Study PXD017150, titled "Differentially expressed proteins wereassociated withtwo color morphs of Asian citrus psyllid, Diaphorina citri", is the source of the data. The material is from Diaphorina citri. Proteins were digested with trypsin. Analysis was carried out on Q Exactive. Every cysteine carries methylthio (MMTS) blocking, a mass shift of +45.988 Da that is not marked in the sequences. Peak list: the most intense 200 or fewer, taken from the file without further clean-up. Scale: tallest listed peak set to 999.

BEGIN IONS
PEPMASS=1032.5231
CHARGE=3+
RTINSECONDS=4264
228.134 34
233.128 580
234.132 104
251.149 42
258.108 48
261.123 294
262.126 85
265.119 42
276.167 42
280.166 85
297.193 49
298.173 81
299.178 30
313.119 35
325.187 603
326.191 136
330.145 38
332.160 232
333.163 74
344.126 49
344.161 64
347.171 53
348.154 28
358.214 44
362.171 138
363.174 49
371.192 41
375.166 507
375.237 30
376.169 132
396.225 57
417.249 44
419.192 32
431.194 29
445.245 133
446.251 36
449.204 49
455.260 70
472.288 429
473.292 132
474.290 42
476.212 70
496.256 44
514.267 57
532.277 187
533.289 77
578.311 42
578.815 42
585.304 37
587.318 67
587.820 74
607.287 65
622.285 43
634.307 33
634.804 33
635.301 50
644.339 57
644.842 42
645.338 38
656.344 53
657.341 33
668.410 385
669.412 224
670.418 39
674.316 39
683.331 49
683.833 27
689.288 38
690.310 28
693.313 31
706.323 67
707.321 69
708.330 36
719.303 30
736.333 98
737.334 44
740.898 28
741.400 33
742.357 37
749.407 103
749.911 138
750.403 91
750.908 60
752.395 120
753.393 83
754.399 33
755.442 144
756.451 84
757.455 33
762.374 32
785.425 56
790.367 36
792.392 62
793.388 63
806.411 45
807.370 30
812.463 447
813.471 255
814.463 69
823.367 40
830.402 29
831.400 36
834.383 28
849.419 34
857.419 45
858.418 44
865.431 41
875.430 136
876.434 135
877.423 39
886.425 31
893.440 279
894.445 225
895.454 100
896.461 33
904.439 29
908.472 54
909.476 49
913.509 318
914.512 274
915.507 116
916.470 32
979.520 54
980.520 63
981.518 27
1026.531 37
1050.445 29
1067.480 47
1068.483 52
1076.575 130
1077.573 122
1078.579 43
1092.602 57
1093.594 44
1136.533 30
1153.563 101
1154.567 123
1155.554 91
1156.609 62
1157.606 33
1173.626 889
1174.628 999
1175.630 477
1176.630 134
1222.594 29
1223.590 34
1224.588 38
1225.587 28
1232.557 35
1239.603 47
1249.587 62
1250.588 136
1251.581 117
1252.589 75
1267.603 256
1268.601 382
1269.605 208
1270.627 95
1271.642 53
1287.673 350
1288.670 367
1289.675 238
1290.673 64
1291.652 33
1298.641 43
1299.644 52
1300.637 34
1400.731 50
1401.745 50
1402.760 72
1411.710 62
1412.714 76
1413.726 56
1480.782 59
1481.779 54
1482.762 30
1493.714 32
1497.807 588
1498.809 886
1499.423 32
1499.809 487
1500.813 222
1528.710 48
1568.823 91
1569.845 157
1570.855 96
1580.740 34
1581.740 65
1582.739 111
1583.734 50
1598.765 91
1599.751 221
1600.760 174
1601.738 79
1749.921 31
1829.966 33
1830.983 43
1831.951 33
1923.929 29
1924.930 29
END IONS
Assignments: 276.167 is y2+ | 375.237 is y3+ | 472.288 is y4+ | 668.410 is y6+ | 755.442 is y7+ | 812.463 is y8+ | 913.509 is y9+ | 1076.575 is y10+ | 1173.626 is y11+ | 587.318 is y11++ | 1287.673 is y12+ | 644.339 is y12++ | 1497.807 is y14+ | 749.407 is y14++ | 298.173 is b3+ | 445.245 is b4+ | 532.277 is b5+ | 792.392 is b7+ | 893.440 is b8+ | 1153.563 is b10+ | 1267.603 is b11+ | 1598.765 is b14+ | 455.260 is y4-NH3+ | 228.134 is y4-NH3++ | 1156.609 is y11-NH3+ | 578.311 is y11-H2O++ | 1480.782 is y14-NH3+ | 740.898 is y14-NH3++ | 280.166 is b3-H2O+ | 514.267 is b5-H2O+ | 875.430 is b8-H2O+ | 1249.587 is b11-H2O+ | 1580.740 is b14-H2O+ | 1581.740 is b14-NH3+ | 417.249 is a4+ | 1239.603 is a11+ | 233.128 is int(PY-CO) | 261.123 is int(PY) | 265.119 is int(YT) | 325.187 is int(PIN) | 330.145 is int(SPY-H2O) | 332.160 is int(FSP) | 344.161 is int(PYT-H2O) | 348.154 is int(SPY) | 358.214 is int(PLF) | 362.171 is int(PYT) | 375.166 is int(PYN) | 396.225 is int(APIN) | 419.192 is int(PYTG) | 449.204 is int(SPYT) | 476.212 is int(TPYN) | 585.304 is int(PINPY) | 622.285 is int(PYTPY) | 656.344 is int(PYAPIN) | 706.323 is int(PYNPYA) | 736.333 is int(PYTPYN) | 234.132 is int(PY-CO) isotope | 262.126 is int(PY) isotope | 299.178 is b3+ isotope | 326.191 is int(PIN) isotope | 333.163 is int(FSP) isotope | 363.174 is int(PYT) isotope | 376.169 is int(PYN) isotope | 446.251 is b4+ isotope | 473.292 is y4+ isotope | 474.290 is y4+ 2nd isotope | 578.815 is y11-H2O++ isotope | 587.820 is y11++ isotope | 644.842 is y12++ isotope | 645.338 is y12++ 2nd isotope | 669.412 is y6+ isotope | 670.418 is y6+ 2nd isotope | 737.334 is int(PYTPYN) isotope | 741.400 is y14-NH3++ isotope | 749.911 is y14++ isotope | 756.451 is y7+ isotope | 757.455 is y7+ 2nd isotope | 793.388 is b7+ isotope | 813.471 is y8+ isotope | 876.434 is b8-H2O+ isotope | 894.445 is b8+ isotope | 895.454 is b8+ 2nd isotope | 896.461 is b8+ 3rd isotope | 914.512 is y9+ isotope | 915.507 is y9+ 2nd isotope | 1077.573 is y10+ isotope | 1078.579 is y10+ 2nd isotope | 1154.567 is b10+ isotope | 1157.606 is y11-NH3+ isotope | 1174.628 is y11+ isotope | 1175.630 is y11+ 2nd isotope | 1176.630 is y11+ 3rd isotope | 1268.601 is b11+ isotope | 1269.605 is b11+ 2nd isotope | 1288.670 is y12+ isotope | 1289.675 is y12+ 2nd isotope | 1290.673 is y12+ 3rd isotope | 1481.779 is y14-NH3+ isotope | 1498.809 is y14+ isotope | 1499.809 is y14+ 2nd isotope | 1500.813 is y14+ 3rd isotope | 1582.739 is b14-NH3+ isotope | 1583.734 is b14-NH3+ 2nd isotope
Leading candidate: SPLFSPYTPYNPYAPINPYTGSPVPVTR, confident, 99%
PTMs: none
Molecular formula: C147H211N33O41
Precursor error: +1.1 ppm
Bonds covered: 18 of 27
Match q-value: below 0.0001